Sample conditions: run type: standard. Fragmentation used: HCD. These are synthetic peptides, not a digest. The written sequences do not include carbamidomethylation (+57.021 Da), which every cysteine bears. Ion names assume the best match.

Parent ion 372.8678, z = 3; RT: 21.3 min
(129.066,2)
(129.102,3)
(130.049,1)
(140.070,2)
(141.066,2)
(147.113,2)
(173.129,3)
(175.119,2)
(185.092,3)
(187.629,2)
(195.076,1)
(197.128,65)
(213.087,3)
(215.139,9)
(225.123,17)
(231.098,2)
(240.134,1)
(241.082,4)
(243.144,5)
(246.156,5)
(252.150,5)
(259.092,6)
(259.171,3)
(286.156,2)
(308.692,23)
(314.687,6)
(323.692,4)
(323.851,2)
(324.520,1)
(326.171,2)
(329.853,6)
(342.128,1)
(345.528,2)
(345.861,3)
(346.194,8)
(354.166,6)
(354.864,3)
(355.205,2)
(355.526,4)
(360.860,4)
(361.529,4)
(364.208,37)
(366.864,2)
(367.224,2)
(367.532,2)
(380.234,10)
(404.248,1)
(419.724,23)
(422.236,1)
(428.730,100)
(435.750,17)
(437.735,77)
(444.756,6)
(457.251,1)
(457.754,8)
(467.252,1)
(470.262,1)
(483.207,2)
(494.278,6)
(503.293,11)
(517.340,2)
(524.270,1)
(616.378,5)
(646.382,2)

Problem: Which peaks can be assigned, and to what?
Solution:
- 175.119: y1
- 246.156: y2
- 187.629: y3^2+
- 503.293: y4
- 252.150: y4^2+
- 616.378: y5
- 308.692: y5^2+
- 437.735: y7^2+
- 494.278: y8^2+
- 329.853: y8^3+
- 243.144: y4-18^2+
- 364.208: y6-18^2+
- 428.730: y7-18^2+
- 225.123: b2-18
- 354.166: b3-18
- 483.207: b4-18
- 215.139: a2
- 366.864: precursor-18^3+
- 231.098: internal EE-28
- 241.082: internal EE-18
- 259.092: internal EE

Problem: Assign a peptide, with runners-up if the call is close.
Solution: ELEEIEKAR
Probability correct: 99%